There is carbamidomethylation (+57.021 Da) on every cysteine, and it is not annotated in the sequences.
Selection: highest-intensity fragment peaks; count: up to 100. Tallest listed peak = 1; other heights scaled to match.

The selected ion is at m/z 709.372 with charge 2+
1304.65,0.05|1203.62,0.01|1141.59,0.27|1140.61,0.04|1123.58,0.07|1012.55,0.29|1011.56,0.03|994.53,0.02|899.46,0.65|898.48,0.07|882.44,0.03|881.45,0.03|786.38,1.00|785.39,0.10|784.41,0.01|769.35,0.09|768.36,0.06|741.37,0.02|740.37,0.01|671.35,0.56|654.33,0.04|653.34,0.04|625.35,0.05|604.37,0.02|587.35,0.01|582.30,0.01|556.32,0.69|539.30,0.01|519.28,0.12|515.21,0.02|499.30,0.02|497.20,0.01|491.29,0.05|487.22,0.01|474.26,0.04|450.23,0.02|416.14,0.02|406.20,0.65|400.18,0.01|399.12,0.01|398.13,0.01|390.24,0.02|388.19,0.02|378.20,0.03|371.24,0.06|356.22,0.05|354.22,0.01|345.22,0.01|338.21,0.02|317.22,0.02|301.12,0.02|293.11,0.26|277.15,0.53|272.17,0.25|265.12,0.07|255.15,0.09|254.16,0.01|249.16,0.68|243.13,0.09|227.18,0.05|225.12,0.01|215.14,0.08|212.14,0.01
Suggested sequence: IYELLN[+0.9840]N[+0.9840]GQVPR
Chance of being right: 99%
Mods: deamidation on N6 and deamidation on N7
Formula: C63H100N16O21
Calculated monoisotopic mass: 1416.7249 Da
Cleavages seen: 10 of 11
Protein match: Arylphorin-like (LOC113516215, A0ABM3N0F0)
Protein positions: 587-598
Species: Galleria mellonella
Explained peaks: 215.14 = int EL-CO; 225.12 = int EL-H2O; 227.18 = int LL; 243.13 = int EL; 249.16 = a(2); 254.16 = y(2)-H2O; 255.15 = y(2)-NH3; 265.12 = int YE-CO; 272.17 = y(2); 277.15 = b(2); 293.11 = int YE; 301.12 = int N[+0.9840]GQ; 338.21 = int ELL-H2O; 354.22 = y(3)-NH3; 356.22 = int ELL; 371.24 = y(3); 378.20 = a(3); 388.19 = b(3)-H2O; 400.18 = int N[+0.9840]GQV; 406.20 = b(3); 450.23 = y(8)++; 491.29 = a(4); 499.30 = y(4); 519.28 = b(4); 539.30 = y(5)-NH3; 556.32 = y(5); 654.33 = y(6)-NH3; 671.35 = y(6); 769.35 = y(7)-NH3; 786.38 = y(7); 882.44 = y(8)-NH3; 899.46 = y(8); 1012.55 = y(9); 1123.58 = y(10)-H2O; 1141.59 = y(10); 1304.65 = y(11)

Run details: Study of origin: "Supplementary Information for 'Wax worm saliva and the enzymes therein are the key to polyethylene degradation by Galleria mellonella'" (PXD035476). The sample analysed here came from Galleria mellonella. Recorded for this sample: material: saliva; time: larva; medium: beeswax. Protease used: trypsin. These spectra were measured on Q Exactive HF.